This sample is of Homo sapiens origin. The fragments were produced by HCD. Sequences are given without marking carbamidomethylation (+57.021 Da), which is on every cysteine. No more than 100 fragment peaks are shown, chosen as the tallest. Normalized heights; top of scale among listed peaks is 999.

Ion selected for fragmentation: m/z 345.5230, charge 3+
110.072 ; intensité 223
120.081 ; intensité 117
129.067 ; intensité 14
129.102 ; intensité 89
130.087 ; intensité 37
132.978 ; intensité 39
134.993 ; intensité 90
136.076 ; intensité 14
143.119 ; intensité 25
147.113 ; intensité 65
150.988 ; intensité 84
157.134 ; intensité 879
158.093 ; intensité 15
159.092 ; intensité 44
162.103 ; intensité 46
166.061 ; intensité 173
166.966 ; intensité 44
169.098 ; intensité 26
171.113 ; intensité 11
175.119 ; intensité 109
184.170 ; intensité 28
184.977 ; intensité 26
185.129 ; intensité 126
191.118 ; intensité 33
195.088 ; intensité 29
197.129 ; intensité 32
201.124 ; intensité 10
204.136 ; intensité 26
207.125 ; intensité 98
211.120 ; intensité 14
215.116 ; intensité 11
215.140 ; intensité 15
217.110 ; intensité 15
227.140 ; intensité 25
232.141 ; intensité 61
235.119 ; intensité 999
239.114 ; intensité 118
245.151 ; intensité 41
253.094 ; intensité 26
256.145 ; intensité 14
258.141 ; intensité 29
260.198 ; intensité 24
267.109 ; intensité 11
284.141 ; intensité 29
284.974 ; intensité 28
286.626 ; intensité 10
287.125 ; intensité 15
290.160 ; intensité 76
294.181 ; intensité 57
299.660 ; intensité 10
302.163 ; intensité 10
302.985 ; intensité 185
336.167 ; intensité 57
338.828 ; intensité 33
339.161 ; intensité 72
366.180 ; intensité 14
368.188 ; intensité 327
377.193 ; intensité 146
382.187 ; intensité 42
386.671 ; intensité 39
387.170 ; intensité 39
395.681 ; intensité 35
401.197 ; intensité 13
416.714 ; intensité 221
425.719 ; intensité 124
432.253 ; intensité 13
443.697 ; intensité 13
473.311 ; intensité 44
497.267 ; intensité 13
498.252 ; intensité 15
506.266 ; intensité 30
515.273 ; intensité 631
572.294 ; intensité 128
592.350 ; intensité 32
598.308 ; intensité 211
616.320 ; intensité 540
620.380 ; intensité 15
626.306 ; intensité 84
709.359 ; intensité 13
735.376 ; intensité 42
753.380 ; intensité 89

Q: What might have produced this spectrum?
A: AIPHTPWGR (confidence 0.99)

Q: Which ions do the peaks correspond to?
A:
m/z 175.119: y1
m/z 232.141: y2
m/z 515.273: y4
m/z 258.141: y4++
m/z 616.320: y5
m/z 753.380: y6
m/z 377.193: y6++
m/z 425.719: y7++
m/z 185.129: b2
m/z 158.093: y1-NH3
m/z 215.116: y2-NH3
m/z 401.197: y3-NH3
m/z 598.308: y5-H2O
m/z 299.660: y5-H2O++
m/z 735.376: y6-H2O
m/z 368.188: y6-H2O++
m/z 416.714: y7-H2O++
m/z 157.134: a2
m/z 207.125: internal PH-CO
m/z 211.120: internal HT-CO
m/z 235.119: internal PH
m/z 239.114: internal HT
m/z 256.145: internal PW-CO
m/z 284.141: internal PW
m/z 336.167: internal PHT
m/z 110.072: Imm-H
m/z 159.092: Imm-W

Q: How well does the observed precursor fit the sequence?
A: From the calculated m/z, 345.5225, an error of +1.4 ppm follows.

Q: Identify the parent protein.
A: Protein phosphatase 1 regulatory subunit 15A (PPP1R15A, O75807), residues 69 to 77.

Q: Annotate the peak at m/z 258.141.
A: m/z 258.141 is due to y4++, that is, the last 4 residues (PWGR), charge 2+.